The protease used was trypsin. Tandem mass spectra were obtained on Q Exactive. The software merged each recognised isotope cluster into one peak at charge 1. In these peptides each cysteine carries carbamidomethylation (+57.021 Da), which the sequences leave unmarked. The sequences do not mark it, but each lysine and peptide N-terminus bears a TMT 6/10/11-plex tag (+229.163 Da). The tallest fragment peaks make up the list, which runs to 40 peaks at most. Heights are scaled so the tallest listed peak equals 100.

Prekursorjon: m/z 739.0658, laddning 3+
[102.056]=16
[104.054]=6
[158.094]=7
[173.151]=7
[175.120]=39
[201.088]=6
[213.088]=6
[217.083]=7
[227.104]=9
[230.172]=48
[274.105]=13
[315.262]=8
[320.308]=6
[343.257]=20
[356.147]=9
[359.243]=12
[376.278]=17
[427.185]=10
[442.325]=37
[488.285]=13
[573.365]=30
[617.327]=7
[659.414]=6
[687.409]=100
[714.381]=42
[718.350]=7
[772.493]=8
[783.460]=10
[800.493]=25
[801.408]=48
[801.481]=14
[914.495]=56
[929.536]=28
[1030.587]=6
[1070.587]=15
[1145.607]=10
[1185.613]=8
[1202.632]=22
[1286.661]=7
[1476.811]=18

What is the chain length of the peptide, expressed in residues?
18 residues.

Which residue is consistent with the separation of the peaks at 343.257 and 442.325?
For a gap of 99.068, the match is valine (V), with residue mass 99.068.

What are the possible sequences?
LVMNIETDGVISPEEAIR (99%)

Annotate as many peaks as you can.
102.06 immonium E, 104.05 immonium M, 158.09 y1-NH3, 175.12 y1, 201.09 int. EA, 217.08 int. TD, 227.10 int. PE, 230.17 whole tag, 274.11 int. TDG, 315.26 a1, 343.26 b1, 356.15 int. PEE, 359.24 y3, 427.19 int. PEEA, 442.33 b2, 488.29 y4, 573.37 b3, 617.33 y5, 659.41 a4, 687.41 b4, 714.38 y6, 772.49 a5, 783.46 b5-NH3, 800.49 b5, 801.41 y7, 914.50 y8, 929.54 b6, 1030.59 b7, 1070.59 y10, 1145.61 b8, 1185.61 y11, 1202.63 b9, 1286.66 y12

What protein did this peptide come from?
DNA-directed RNA polymerase subunit alpha (rpoA, Q0K645), residues 197 to 214.